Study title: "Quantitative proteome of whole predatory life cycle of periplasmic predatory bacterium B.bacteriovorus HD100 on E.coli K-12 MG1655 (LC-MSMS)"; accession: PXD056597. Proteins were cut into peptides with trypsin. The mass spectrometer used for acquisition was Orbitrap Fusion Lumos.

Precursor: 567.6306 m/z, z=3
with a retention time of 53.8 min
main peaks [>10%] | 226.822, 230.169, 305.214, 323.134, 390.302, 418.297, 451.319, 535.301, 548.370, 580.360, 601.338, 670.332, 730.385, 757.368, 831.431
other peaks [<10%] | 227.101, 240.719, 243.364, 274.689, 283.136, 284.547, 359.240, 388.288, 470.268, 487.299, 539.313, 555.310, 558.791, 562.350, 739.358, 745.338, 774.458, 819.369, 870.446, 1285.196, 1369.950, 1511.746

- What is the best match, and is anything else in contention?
  1. [+304.2071]-SYDSLTENQALR, 0.99

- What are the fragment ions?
  305.214: intact tag, 359.240: y3, 470.268: y4-NH3, 487.299: y4, 555.310: b2, 601.338: y5, 670.332: b3, 730.385: y6, 739.358: b4-H2O, 757.368: b4, 831.431: y7, 870.446: b5

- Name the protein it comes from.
  Lipoprotein (Bd1790, Q6MM54), residues 94 to 105.